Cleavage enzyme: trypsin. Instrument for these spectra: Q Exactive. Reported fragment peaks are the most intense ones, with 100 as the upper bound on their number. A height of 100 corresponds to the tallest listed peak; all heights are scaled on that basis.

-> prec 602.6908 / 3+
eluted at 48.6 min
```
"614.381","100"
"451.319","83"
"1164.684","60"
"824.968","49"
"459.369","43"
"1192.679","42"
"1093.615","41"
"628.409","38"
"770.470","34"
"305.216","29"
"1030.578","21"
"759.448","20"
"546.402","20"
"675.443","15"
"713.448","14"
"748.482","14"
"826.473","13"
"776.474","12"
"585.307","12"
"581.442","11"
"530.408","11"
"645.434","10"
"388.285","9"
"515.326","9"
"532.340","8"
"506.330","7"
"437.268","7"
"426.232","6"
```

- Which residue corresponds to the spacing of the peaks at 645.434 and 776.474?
  A gap of 131.040 fits methionine (M), residue mass 131.040.

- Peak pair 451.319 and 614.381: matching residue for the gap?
  The gap comes to 163.062. The residue that fits is tyrosine (Y), residue mass 163.063.

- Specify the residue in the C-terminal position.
  Lysine, written K.

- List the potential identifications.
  {"(+304.21)-RAIMPYGVYK(+304.21)": "firm, 99%"}

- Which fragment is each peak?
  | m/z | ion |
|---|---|
| 437.268 | b5++ |
| 451.319 | y1+ |
| 515.326 | b2-NH3+ |
| 614.381 | y2+ |
| 628.409 | b3-NH3+ |
| 645.434 | b3+ |
| 713.448 | y3+ |
| 748.482 | a4+ |
| 759.448 | b4-NH3+ |
| 770.470 | y4+ |
| 776.474 | b4+ |
| 1030.578 | y6+ |
| 1093.615 | b7+ |
| 1164.684 | a8+ |
| 1192.679 | b8+ |

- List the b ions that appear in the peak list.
  b3, b4, b5, b7 and b8.

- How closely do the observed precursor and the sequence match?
  We calculate m/z 602.6912, so the error is -0.7 ppm.

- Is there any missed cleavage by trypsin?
  1 in total, after R1.